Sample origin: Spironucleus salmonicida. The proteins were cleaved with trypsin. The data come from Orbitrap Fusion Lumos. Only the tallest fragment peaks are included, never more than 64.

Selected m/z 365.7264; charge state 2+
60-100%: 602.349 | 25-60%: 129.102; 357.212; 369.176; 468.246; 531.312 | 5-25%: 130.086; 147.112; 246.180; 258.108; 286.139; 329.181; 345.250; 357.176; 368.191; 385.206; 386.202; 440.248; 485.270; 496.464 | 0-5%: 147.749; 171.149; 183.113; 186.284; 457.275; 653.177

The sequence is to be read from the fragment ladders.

Precursor (2+) at m/z 365.7264: neutral mass 729.438 Da.

Beginning at water plus a proton (19.018), read the y ions from the C-terminus:
y1 147.112: +128.094 = K
y2 246.180: +99.068 = V
y3 345.250: +99.070 = V
y(n) 531.312: +186.062 = perhaps W, or A + D, or E + G (order unknown)
y(n) 602.349: +71.037 = A
Gap from the last y ion to MH+: 128.10 = K

The b ions, taken from the N-terminus, build up from a proton (1.007):
b(n) 386.202: +385.195 = a stretch that the mass alone does not identify
b(n) 485.270: +99.068 = V
Step from the last b ion to MH+ less water: 227.16 = perhaps K + V (order unknown)

Combined: KA[186.062]VVK. These steps give only the mass of each gap.

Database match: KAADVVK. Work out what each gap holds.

Gap 186.062 -> AD (186.064)
The peptide's calculated mass is 729.438 Da.

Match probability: 0.99
Ions assigned: y(1)-H2O (129.10) | y(1)-NH3 (130.09) | y(1) (147.11) | b(2)-NH3 (183.11) | y(2) (246.18) | internal AAD (258.11) | internal ADV (286.14) | y(3) (345.25) | internal AADV (357.18) | precursor-NH3²⁺ (357.21) | b(4)-H2O (368.19) | b(4)-NH3 (369.18) | internal ADVV (385.21) | b(4) (386.20) | a(5) (457.28) | b(5)-NH3 (468.25) | b(5) (485.27) | y(5) (531.31) | y(6) (602.35)